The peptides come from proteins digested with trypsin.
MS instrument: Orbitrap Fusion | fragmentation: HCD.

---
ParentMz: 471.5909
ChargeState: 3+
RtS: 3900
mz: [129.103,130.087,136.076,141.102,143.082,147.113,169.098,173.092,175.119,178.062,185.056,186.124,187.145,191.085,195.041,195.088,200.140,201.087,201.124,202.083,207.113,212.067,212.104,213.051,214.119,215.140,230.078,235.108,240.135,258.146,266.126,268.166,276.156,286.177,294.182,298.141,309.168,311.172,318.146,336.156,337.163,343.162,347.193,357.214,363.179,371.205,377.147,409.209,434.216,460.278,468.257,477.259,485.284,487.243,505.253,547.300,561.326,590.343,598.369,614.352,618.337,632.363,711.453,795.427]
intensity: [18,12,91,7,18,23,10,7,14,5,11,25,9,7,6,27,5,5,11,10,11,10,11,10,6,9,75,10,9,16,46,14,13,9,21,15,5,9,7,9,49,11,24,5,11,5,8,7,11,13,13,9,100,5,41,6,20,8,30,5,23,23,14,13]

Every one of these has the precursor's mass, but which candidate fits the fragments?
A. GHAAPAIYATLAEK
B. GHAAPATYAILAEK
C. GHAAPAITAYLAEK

A - GHAAPAIYATLAEK.

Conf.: confident
Peak assignments: 129.103: y1-18; 130.087: y1-17; 136.076: Imm-Y; 141.102: internal AP-28; 143.082: internal AA; 147.113: y1; 169.098: internal AP; 173.092: internal AT; 187.145: internal TL-28; 195.088: b2; 201.087: internal AE; 207.113: internal YA-28; 215.140: internal TL; 235.108: internal YA; 240.135: internal AAP; 258.146: y2-18; 266.126: b3; 268.166: internal ATL-18; 276.156: y2; 286.177: internal ATL; 309.168: a4; 311.172: internal AAPA; 318.146: internal YAT-18; 336.156: internal YAT; 337.163: b4; 347.193: y3; 357.214: internal ATLA; 434.216: b5; 460.278: y4; 477.259: a6; 487.243: b6-18; 505.253: b6; 561.326: y5; 590.343: a7; 614.352: y6-18; 618.337: b7; 632.363: y6; 795.427: y7